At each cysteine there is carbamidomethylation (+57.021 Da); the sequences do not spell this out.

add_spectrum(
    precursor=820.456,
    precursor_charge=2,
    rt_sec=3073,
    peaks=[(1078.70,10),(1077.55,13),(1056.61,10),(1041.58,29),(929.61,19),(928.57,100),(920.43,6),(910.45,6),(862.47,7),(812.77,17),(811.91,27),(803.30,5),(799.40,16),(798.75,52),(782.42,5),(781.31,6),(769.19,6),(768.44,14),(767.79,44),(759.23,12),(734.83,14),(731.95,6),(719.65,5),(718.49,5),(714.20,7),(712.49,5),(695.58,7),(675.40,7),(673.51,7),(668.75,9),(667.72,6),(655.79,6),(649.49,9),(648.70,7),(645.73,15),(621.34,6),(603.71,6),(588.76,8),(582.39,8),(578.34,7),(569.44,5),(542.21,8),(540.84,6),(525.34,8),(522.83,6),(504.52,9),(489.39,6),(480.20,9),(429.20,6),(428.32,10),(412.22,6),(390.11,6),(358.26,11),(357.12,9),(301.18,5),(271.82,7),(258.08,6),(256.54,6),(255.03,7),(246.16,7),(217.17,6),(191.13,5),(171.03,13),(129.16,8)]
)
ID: VAAGEK(carb)LPLTQDQVK
Confidence in the match: good, 90%
Molecular formula: C71H122N20O24
Theoretical neutral mass: 1638.8941 Da
Share of listed intensity explained: 31%
Bonds covered: 7 of 14
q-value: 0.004
Source protein: propionyl-CoA carboxylase (KEC54_16665, A0AAX3W9I0)
Taxon: Methylorubrum extorquens
Stretches of unproven order: V1-A2, A3-E5, P8-L9, T10-Q11, D12-Q13, V14-K15
Identified fragments:
y1-H2O	129.16
b2	171.03
y2	246.16
y3-NH3 or b7^2+	357.12
b5	428.32
y4	489.39
b6-NH3	582.39
b7	712.49
y6	718.49
y8-H2O	910.45
y8	928.57
y8 iso1	929.61
y9	1041.58

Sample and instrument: Organism of origin: Methylorubrum extorquens PA1. Experimental condition: strain: PA1; material: bacterial cells. Proteins were cut into peptides with trypsin. Spectra from Orbitrap Fusion, fragmentation method HCD. Fragment tolerance: 0.5 m/z.